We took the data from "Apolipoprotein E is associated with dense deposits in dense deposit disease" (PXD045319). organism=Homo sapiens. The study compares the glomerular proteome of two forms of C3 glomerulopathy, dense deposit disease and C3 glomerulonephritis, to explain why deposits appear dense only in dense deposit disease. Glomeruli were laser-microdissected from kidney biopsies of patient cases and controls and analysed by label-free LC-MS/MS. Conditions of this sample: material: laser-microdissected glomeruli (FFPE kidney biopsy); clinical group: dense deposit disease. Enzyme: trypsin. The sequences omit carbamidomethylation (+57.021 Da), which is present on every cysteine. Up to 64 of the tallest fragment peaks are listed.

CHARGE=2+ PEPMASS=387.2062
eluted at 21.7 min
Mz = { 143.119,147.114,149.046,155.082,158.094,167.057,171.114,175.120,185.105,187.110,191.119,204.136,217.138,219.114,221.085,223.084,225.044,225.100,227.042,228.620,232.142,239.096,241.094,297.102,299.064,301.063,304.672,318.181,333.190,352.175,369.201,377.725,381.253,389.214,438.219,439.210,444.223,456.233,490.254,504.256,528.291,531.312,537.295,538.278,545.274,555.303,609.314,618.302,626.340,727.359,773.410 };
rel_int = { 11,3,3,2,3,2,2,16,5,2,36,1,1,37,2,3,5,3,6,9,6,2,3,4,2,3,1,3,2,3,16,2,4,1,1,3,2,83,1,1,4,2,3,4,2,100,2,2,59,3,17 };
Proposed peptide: FAVSHGR, high, 99%
Modified residues: none
Chemical formula: C34H52N12O9
Precursor mass error: -0.2 ppm
Intensity explained: 85%
Source protein: Fibronectin (FN1, P02751)
Position in protein: 978-984
Species: Homo sapiens
Peptide ends: one end was not made by the enzyme
Explained peaks:
y5: 555.30
y4: 456.23
y6: 626.34
b2: 219.11
a2: 191.12
p: 773.41
y3: 369.20
y1: 175.12
int AV-CO: 143.12
y4++: 228.62
y2: 232.14
y5-NH3: 538.28
y4-NH3: 439.21
b3: 318.18
y5-H2O: 537.30
int SH: 225.10
y1-NH3: 158.09
y3-NH3: 352.18
int AV: 171.11
y6-NH3: 609.31
int VS: 187.11
y4-H2O: 438.22
y6-H2O++: 304.67